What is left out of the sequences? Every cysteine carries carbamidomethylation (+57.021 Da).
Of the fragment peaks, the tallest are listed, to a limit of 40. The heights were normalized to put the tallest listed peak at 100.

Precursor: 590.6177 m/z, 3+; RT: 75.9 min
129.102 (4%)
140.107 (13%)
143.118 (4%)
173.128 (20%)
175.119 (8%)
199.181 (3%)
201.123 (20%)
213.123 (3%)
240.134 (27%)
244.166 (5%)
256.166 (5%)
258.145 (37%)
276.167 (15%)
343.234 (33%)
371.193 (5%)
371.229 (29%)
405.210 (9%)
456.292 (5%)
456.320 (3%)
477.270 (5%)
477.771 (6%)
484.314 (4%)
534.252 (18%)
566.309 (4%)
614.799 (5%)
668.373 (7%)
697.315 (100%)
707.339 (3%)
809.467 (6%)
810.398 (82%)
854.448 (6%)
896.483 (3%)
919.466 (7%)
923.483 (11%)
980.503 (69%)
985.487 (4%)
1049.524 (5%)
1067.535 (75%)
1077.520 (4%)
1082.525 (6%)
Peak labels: 175.119 = y1, 854.448 = y6, 985.487 = y7, 614.799 = y9 2+, 707.339 = y11 2+
Assignment: ENLGQGWMTQK(prop)HER - doubtful, 35%; or something else - leaning, 65%
Observed mass: 1768.831 Da

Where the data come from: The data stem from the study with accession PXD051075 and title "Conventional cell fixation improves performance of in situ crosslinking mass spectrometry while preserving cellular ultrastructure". Species in the dataset: Escherichia coli and Homo sapiens. Recorded for this sample: strain: A549; material: cells; treatment: 4% formaldehyde fixation; dose: 1 mM labeling reagent; time: 30 min labeling; medium: Ham's F-12K with 10% FBS. Digestion protease: trypsin. Acquired on Orbitrap Eclipse with HCD.